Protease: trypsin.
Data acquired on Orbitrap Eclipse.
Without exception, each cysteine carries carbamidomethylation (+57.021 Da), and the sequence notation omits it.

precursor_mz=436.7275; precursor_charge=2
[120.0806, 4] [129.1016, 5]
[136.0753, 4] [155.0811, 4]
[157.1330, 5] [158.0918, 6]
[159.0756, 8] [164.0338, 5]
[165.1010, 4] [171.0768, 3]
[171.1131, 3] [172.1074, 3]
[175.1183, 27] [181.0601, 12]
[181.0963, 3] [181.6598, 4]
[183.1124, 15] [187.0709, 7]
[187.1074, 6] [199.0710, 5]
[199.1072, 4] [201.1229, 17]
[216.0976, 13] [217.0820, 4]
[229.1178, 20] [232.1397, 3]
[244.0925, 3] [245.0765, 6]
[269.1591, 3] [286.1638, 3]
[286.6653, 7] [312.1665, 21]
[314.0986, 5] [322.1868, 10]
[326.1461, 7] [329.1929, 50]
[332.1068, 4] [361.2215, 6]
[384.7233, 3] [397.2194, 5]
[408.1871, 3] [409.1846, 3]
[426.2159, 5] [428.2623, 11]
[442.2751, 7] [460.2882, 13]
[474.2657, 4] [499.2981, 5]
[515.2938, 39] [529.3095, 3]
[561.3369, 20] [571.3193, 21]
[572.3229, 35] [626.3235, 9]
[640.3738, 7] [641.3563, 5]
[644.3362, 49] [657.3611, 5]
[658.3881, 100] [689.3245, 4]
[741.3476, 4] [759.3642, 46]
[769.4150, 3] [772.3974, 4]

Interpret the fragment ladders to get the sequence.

Taking the precursor at m/z 436.7275 with its charge of 2+, we get a neutral mass of 871.440 Da.

y ladder, starting at 19.018 for water plus a proton, read from the C-terminus:
y1 175.1183: +156.1005 = R
y2 232.1397: +57.0214 = G
y3 329.1929: +97.0532 = P
y4 428.2623: +99.0694 = V
y5 515.2938: +87.0315 = S
y6 644.3362: +129.0424 = E
y7 759.3642: +115.0280 = D
Last y -> MH+ (whole peptide): 113.08 = L/I

LDESVPGR matches; calculated mass 871.440 Da. Caveat: nothing in these steps tells L from I.

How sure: secure
Ion assignments: 175.1183 y1; 232.1397 y2; 329.1929 y3; 428.2623 y4; 515.2938 y5; 644.3362 y6; 759.3642 y7; 229.1178 b2; 158.0918 y1-NH3; 312.1665 y3-NH3; 626.3235 y6-H2O; 741.3476 y7-H2O; 201.1229 a2; 155.0811 int PG; 187.1074 int SV; 199.0710 int ES-H2O; 217.0820 int ES; 245.0765 int DE; 314.0986 int DES-H2O; 332.1068 int DES